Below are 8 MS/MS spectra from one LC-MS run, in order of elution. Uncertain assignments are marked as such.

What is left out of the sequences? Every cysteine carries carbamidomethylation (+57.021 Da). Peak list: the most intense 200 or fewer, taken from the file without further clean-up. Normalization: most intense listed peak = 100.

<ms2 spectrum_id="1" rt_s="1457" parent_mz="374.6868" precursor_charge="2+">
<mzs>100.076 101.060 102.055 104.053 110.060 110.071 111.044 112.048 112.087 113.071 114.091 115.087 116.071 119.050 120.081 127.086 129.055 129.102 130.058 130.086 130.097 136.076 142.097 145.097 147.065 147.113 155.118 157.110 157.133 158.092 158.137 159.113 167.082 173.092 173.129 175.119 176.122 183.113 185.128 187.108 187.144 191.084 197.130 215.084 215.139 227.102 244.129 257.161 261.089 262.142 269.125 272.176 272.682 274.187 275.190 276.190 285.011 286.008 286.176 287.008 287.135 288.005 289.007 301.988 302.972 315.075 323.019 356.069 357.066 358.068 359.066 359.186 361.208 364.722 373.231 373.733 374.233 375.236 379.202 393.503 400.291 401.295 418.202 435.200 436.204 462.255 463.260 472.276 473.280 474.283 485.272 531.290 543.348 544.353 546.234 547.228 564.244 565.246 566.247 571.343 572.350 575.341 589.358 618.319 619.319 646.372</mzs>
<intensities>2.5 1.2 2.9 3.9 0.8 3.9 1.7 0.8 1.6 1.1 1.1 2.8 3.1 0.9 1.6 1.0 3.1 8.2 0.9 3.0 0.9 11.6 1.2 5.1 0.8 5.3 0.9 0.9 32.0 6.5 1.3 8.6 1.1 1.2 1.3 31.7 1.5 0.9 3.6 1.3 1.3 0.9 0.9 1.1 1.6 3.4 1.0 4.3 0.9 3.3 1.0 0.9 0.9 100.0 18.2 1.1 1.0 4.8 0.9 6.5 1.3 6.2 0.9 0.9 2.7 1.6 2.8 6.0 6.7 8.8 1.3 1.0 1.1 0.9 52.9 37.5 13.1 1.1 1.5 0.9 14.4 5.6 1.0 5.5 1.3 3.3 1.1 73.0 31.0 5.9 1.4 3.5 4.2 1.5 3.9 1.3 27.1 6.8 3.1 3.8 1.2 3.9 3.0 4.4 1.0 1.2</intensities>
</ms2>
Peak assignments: no assignments
Sequences that fit: unidentified

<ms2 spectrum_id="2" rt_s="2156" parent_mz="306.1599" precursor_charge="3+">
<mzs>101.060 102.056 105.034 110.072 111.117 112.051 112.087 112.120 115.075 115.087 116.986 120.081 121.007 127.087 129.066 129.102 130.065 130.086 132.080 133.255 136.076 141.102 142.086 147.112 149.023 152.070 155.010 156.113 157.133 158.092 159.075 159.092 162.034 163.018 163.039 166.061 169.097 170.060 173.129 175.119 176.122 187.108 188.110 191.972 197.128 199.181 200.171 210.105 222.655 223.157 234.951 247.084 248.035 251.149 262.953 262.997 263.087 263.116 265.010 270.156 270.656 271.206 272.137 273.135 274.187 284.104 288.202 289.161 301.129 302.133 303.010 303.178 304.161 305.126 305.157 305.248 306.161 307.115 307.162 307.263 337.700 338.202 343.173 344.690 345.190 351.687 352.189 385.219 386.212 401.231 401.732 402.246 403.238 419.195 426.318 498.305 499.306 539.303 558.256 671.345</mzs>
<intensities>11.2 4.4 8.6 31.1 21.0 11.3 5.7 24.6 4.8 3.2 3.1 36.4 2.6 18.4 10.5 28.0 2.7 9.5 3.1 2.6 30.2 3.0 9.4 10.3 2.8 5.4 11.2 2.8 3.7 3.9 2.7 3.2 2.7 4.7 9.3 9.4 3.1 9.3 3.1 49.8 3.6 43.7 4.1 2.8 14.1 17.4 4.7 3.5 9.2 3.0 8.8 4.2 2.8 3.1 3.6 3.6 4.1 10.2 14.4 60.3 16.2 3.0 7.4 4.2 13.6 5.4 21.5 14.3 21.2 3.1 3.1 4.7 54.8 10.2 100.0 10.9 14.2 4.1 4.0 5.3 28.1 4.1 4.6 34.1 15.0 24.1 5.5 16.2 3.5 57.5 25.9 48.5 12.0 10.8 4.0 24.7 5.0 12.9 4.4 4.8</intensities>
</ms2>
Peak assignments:
- H immonium, 110.07
- R-NH3 immonium, 112.09
- Y immonium, 136.08
- y1-NH3, 158.09
- y1, 175.12
- y1+i, 176.12
- a2, 187.11
- a2+i, 188.11
- y4^2, 270.16
- y4^2+i, 270.66
- y2-NH3, 272.14
- y2, 289.16
- precursor^3, 306.16
- y5-NH3^2, 343.17
- y5^2, 351.69
- y5^2+i, 352.19
- y3-NH3, 385.22
- y3, 402.25
- y4, 539.30
Sequences that fit:
#1 DVYHLNR - probable, 95%

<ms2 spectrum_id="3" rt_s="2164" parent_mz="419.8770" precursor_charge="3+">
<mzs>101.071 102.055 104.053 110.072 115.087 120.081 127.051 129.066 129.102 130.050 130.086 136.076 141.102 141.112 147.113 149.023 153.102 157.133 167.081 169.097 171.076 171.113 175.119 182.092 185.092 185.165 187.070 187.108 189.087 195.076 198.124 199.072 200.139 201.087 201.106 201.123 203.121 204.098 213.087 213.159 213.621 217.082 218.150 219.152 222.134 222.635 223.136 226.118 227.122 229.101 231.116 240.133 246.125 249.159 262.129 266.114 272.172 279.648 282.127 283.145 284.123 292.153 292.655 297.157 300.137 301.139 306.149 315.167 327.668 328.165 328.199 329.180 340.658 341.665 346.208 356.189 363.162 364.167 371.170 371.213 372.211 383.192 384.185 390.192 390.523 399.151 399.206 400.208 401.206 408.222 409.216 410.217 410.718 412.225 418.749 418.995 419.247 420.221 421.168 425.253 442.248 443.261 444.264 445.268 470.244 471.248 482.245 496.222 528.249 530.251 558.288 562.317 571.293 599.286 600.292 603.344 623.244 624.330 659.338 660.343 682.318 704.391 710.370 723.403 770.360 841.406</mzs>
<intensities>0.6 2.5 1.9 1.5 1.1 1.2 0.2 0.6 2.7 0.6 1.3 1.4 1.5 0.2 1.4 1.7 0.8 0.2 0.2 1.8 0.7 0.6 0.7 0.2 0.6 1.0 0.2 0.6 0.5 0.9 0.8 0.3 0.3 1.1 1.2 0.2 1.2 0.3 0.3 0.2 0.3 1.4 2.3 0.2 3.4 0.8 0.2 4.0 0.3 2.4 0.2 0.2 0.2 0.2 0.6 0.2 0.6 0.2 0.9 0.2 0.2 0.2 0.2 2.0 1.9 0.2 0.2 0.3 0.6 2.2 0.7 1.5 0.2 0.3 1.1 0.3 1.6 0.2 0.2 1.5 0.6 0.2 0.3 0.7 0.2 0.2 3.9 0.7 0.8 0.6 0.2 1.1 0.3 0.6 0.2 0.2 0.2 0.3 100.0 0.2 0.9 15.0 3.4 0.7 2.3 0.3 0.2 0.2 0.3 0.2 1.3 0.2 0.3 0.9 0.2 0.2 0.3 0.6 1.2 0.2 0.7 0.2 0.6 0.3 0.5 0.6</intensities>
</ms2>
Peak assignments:
- Q immonium, 101.07
- M immonium, 104.05
- y1-H2O, 129.10
- y1-NH3, 130.09
- y1, 147.11
- y2-H2O, 200.14
- a2, 201.11
- y2-NH3, 201.12
- y4-NH3^2, 213.62
- y2, 218.15
- y2+i, 219.15
- y4^2, 222.13
- y4^2+i, 222.64
- y4^2+2i, 223.14
- b2, 229.10
- int(PDA), 284.12
- int(PQA), 297.16
- y3-H2O, 328.20
- y3-NH3, 329.18
- y3, 346.21
- y4-H2O, 425.25
- y4, 443.26
- y4+i, 444.26
- y4+2i, 445.27
Sequences that fit:
#1 MPTPDATTPQAK - probable, 90%

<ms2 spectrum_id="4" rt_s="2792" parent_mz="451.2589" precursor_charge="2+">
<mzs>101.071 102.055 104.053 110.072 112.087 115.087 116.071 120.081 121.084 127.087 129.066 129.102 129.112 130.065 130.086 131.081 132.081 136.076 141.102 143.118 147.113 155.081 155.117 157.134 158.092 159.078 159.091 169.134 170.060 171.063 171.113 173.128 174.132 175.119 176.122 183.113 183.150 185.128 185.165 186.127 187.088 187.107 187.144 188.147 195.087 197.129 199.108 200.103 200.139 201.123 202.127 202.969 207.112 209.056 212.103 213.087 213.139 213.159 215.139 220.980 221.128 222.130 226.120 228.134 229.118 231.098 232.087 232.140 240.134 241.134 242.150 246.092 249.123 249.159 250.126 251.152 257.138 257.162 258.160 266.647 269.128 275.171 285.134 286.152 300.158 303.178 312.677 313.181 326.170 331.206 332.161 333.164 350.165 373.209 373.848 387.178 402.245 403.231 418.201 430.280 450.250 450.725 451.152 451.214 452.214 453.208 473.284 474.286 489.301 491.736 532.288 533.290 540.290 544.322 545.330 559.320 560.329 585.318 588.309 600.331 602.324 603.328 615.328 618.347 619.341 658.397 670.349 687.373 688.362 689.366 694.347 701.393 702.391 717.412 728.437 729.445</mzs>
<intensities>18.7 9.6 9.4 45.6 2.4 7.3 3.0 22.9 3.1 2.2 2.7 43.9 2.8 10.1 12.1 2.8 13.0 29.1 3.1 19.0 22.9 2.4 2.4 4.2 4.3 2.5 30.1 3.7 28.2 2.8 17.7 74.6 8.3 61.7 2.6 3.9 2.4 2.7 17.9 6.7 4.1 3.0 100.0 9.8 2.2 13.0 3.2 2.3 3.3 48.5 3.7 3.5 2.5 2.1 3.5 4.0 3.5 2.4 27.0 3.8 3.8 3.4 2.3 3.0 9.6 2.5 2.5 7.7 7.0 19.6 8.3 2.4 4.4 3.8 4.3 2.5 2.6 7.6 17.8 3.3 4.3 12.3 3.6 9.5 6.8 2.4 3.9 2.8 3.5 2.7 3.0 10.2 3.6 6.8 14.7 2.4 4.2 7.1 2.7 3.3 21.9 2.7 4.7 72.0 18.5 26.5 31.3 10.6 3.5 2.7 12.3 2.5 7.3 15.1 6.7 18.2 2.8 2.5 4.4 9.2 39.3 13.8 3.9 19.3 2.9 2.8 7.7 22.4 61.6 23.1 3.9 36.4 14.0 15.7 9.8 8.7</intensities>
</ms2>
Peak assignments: no assignments
Sequences that fit: unidentified

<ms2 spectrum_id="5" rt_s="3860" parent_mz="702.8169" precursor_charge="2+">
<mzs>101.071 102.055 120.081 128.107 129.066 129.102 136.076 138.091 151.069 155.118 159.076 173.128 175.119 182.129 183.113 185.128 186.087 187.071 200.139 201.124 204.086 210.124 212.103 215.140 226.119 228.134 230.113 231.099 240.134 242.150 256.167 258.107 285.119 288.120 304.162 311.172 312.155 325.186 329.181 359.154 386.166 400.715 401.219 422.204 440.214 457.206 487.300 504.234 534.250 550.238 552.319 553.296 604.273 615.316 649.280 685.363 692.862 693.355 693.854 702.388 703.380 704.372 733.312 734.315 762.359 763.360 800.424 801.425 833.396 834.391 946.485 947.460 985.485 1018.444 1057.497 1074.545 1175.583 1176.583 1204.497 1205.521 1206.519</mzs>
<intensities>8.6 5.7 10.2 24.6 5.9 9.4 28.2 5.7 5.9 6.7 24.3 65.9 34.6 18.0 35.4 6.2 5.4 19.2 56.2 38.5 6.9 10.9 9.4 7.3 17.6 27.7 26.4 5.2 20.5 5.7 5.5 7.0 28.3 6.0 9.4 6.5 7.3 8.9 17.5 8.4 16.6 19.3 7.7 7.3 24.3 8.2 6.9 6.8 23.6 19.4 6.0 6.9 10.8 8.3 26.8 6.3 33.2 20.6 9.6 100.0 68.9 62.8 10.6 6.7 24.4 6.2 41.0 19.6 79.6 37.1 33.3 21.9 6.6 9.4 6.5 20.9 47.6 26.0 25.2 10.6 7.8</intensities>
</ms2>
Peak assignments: no assignments
Sequences that fit: unknown

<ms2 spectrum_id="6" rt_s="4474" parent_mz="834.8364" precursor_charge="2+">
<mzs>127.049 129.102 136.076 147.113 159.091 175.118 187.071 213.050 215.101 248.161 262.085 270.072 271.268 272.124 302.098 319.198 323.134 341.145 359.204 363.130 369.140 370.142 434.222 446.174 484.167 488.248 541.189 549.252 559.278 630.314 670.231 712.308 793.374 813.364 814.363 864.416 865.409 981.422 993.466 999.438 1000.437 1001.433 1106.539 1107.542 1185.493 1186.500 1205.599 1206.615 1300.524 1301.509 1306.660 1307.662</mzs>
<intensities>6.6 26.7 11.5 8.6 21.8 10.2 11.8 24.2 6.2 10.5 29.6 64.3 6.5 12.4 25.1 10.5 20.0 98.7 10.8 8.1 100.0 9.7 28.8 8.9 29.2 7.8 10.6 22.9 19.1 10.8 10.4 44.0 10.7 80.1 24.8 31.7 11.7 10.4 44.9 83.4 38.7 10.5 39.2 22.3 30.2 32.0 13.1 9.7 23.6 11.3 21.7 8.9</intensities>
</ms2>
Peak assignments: no assignments
Sequences that fit: none found

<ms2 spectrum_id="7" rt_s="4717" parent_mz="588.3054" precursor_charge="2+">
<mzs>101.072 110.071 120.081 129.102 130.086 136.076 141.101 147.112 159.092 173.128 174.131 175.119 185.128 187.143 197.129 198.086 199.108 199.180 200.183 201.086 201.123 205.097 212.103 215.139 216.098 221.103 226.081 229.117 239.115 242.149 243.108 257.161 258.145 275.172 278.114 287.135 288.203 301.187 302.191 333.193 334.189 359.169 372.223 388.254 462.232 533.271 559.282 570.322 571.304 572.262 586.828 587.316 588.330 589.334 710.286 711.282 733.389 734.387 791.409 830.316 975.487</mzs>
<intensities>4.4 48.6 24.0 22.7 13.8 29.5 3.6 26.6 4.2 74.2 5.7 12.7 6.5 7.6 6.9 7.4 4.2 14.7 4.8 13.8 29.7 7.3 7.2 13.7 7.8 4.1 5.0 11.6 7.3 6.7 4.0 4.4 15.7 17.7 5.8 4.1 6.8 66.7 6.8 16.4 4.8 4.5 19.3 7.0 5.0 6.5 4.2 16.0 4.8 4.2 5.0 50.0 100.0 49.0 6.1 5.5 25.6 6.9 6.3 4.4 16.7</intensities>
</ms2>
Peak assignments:
- Q immonium, 101.07
- y1-H2O, 129.10
- y1-NH3, 130.09
- y1, 147.11
- W immonium, 159.09
- a2, 173.13
- a2+i, 174.13
- b2, 201.12
- y2, 333.19
- y3, 462.23
- y4, 533.27
- y6, 733.39
- y6+i, 734.39
- y8, 975.49
Sequences that fit:
#1 SLNQSLAEWK - probable, 90%

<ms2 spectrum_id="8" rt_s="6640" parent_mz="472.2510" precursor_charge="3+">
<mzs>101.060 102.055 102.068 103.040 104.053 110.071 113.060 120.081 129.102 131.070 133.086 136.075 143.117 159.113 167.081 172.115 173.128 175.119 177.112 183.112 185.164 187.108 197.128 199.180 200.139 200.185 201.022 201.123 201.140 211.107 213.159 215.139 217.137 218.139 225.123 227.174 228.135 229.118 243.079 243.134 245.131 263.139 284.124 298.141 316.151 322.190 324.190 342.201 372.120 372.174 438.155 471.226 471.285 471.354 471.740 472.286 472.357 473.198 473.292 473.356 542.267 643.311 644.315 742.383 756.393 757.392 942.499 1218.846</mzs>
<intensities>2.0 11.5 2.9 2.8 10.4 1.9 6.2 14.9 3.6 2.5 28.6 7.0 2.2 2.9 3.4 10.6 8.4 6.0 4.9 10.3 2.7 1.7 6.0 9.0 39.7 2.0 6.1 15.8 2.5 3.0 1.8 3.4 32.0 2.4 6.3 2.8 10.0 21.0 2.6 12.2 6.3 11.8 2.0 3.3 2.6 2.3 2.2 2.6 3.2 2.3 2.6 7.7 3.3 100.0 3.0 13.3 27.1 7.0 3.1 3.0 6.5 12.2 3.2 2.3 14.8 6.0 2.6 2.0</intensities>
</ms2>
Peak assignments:
- E immonium, 102.06
- M immonium, 104.05
- H immonium, 110.07
- y1, 175.12
- a2, 217.14
- a2+i, 218.14
- b2, 245.13
- int(LDS-H2O), 298.14
- int(LDS), 316.15
- int(LLD), 342.20
- y4, 542.27
- y5, 643.31
- y5+i, 644.32
- y6, 756.39
- y6+i, 757.39
- y8, 942.50
Sequences that fit:
#1 MLLDSVLTTHER - probable, 90%

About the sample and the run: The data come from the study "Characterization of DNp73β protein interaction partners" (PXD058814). The sample was sourced from Homo sapiens. Co-IP eluted from Sepharose beads in SDS/DTT; reduction, alkylation, SP3 bead clean-up and overnight trypsin digestion; peptides separated on Ultimate 3000 nanoLC and analysed by data-dependent acquisition on Q Exactive instruments. Sample details: strain: Saos-2; material: cells; genotype: adenoviral overexpression of DNp73beta; extract: co-immunoprecipitate. Proteins were subjected to digestion with trypsin. Instrument = Q Exactive HF; fragmentation = HCD.